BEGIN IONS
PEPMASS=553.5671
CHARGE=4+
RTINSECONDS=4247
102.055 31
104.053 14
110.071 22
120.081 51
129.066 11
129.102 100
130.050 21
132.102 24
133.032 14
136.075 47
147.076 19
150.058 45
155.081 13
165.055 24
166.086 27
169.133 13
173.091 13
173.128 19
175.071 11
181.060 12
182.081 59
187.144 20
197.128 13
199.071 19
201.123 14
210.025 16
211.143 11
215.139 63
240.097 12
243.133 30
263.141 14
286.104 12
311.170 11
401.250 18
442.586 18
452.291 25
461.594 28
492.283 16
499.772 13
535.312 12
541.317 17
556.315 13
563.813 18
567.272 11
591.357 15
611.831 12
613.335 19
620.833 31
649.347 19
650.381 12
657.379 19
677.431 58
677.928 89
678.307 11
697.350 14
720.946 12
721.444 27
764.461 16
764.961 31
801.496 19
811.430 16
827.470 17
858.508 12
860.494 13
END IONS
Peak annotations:
- 102.055: imm E
- 104.053: imm M
- 150.058: y1
- 215.139: a2
- 243.133: b2
- 263.141: y2
- 401.250: y7(2+)
- 492.283: y4
- 499.772: b9(2+)
- 563.813: b10(2+)
- 591.357: y5
- 611.831: b11-18(2+)
- 620.833: b11(2+)
- 650.381: b18(3+)
- 801.496: y7
- 858.508: y8
- 860.494: b16(2+)
First choice: LEGKRAVEDKNIGPLVKTIM, secure
Modified residues: none
Chemical formula: C97H171N27O29S
Calculated mass: 2210.2457 Da
Mass error: -2.9 ppm
Intensity explained: 26%
Cleavages seen: 10 of 19
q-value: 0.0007
Protein: NADH-ubiquinone oxidoreductase 75 kDa subunit, mitochondrial (NDUFS1, P28331)
Protein positions: 154-173
Protein's organism: Homo sapiens
Neutral mass: 2210.239 Da
Peptide ends: one end was not made by the enzyme
Order not fixed by the main ion series: L1-E2, G3-D9, P14-L15, K17-T18

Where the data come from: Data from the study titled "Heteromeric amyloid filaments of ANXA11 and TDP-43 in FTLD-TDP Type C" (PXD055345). Sample species: Homo sapiens. The proteins were cleaved with chymotrypsin. The fragmentation method was HCD, and the measurements were made on Q Exactive Plus.